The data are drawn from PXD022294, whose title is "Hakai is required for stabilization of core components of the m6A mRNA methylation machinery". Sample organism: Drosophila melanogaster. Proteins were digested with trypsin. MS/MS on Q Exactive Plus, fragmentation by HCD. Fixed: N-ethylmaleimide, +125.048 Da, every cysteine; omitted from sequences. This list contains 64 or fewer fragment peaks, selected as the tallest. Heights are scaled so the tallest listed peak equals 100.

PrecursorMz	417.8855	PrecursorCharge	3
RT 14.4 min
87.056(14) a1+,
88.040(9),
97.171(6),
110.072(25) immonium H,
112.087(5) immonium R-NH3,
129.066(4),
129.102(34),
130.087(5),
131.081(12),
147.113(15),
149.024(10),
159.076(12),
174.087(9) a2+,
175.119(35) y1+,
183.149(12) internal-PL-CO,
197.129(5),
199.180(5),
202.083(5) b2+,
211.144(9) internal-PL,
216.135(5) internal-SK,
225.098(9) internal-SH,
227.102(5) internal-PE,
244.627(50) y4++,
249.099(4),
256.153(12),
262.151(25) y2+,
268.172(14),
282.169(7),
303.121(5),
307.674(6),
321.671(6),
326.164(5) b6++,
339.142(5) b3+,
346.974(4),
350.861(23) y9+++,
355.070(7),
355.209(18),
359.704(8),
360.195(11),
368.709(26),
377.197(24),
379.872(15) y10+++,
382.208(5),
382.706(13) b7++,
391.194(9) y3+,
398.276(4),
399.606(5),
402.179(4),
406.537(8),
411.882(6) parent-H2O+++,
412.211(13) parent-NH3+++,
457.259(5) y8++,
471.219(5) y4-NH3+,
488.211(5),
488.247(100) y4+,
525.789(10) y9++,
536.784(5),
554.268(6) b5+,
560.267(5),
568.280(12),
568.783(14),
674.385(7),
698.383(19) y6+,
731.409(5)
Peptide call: NSHSKPLPESR
Posterior probability: 99%
Calculated mass: 1250.6367 Da
Precursor mass error: -1.7 ppm
Intensity explained: 56%
Bonds covered: 9 of 10
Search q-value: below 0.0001
Source protein: DNA polymerase delta catalytic subunit (PolD1, P54358)
Protein positions: 257-267
Organism: Drosophila melanogaster
Observed mass: 1250.635 Da
Order not fixed by the main ion series: S4-K5